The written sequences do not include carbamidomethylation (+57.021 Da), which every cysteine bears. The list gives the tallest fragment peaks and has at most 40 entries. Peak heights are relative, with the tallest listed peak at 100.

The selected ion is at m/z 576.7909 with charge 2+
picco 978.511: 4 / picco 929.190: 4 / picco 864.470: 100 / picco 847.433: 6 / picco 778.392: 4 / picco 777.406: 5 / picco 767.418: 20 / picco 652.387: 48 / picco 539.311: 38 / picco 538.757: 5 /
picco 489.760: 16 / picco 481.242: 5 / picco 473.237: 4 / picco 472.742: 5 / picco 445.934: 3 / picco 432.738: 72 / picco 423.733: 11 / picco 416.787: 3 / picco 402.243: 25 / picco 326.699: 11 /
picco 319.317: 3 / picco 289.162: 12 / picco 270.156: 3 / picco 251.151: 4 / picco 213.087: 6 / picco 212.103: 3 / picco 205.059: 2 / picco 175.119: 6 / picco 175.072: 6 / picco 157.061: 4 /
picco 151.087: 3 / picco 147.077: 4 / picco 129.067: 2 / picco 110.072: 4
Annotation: H immonium = 110.072, a2 = 147.077, b2-H2O = 157.061, b2 = 175.072, y1 = 175.119, internal-NP = 212.103, internal-PD = 213.087, internal-LH = 251.151, y2 = 289.162, y5++ = 326.699, y3 = 402.243, y7-H2O++ = 423.733, y7++ = 432.738, y8-NH3++ = 481.242, y8++ = 489.760, y4 = 539.311, y5 = 652.387, y6 = 767.418, y7-NH3 = 847.433, y7 = 864.470, y8 = 978.511
Assignment: SSNPDLHLNR
Probability: 0.99
Modified residues: none; Molecular formula: C47H77N17O17; Calculated monoisotopic mass: 1151.5683 Da; Error: -0.9 ppm; Explained intensity: 90%; Bond coverage: 8 of 9; Protein match: Tetratricopeptide repeat protein 5 (TTC5, Q8N0Z6); Protein positions: 221-230; Organism: Homo sapiens; Precursor neutral mass: 1151.567 Da; Residues whose order the peaks leave open: none

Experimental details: Sample from Homo sapiens. The technique used to fragment the peptides was HCD.